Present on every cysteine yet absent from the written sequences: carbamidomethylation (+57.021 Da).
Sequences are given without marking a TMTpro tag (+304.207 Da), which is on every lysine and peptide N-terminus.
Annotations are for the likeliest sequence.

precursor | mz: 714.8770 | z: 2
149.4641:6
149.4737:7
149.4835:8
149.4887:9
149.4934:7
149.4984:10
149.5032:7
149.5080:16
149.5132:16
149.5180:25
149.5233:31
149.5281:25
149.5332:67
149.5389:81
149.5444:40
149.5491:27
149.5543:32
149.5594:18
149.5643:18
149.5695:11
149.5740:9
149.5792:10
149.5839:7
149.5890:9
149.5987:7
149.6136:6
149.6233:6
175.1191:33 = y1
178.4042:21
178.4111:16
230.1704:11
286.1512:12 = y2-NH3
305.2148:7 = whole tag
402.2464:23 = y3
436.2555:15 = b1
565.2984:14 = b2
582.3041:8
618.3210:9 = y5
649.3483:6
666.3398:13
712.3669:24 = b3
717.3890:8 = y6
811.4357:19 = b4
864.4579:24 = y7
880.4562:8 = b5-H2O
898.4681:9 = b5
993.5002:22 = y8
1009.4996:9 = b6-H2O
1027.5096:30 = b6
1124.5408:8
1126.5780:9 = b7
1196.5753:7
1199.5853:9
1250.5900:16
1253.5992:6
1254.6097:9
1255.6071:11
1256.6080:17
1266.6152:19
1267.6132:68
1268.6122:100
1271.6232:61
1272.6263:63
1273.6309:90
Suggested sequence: MEFVSEVQR (near certain, 99%)
PTMs: only the fixed ones
Chemical formula: C56[13C]7H102N14[15N]2O19S
Calculated monoisotopic mass: 1427.7403 Da
Precursor neutral mass: 1427.739 Da
Residues the ladder does not order: none

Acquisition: The analysed material came from Homo sapiens. Peptides were generated by digestion with trypsin. Data were collected with HCD fragmentation on Orbitrap Fusion Lumos.